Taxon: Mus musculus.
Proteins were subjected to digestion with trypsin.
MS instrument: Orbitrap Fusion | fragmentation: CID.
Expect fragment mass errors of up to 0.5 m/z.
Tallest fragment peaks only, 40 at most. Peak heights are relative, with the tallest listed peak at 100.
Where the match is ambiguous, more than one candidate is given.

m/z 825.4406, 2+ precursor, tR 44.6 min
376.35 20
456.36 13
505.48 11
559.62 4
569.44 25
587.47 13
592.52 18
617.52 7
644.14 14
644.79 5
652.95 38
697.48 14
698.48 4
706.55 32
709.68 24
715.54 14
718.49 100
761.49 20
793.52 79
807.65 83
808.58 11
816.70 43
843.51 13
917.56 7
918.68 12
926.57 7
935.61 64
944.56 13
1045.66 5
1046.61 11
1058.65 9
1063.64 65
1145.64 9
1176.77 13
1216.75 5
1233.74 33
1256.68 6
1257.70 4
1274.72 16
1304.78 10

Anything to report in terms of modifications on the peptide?
Yes. On the peptide: a TMT 6/10/11-plex tag on K13.

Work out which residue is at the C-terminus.
K (lysine).

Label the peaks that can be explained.
| m/z | ion |
|---|---|
| 376.35 | y1 |
| 456.36 | b5-H2O |
| 505.48 | y2 |
| 569.44 | b6-H2O |
| 587.47 | b6 |
| 592.52 | y3 |
| 617.52 | y9 2+ |
| 644.14 | y10-H2O 2+ |
| 652.95 | y10 2+ |
| 697.48 | b7-H2O |
| 706.55 | y4 |
| 709.68 | y11-H2O 2+ |
| 715.54 | b7 |
| 718.49 | y11 2+ |
| 807.65 | y5 |
| 808.58 | y5 iso1 |
| 816.70 | precursor-H2O 2+ |
| 843.51 | b8 |
| 917.56 | y6-H2O |
| 918.68 | y6-NH3 |
| 926.57 | b9-H2O |
| 935.61 | y6 |
| 944.56 | b9 |
| 1045.66 | y7-H2O |
| 1046.61 | y7-NH3 |
| 1058.65 | b10 |
| 1063.64 | y7 |
| 1145.64 | b11 |
| 1176.77 | y8 |
| 1216.75 | y9-NH3 |
| 1233.74 | y9 |
| 1256.68 | b12-H2O |
| 1274.72 | b12 |
| 1304.78 | y10 |

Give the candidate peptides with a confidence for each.
TIMAGLQQTNSEK(+229.16)
P(correct): 0.99

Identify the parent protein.
Dystrophin (Dmd, P11531), residues 126 to 138.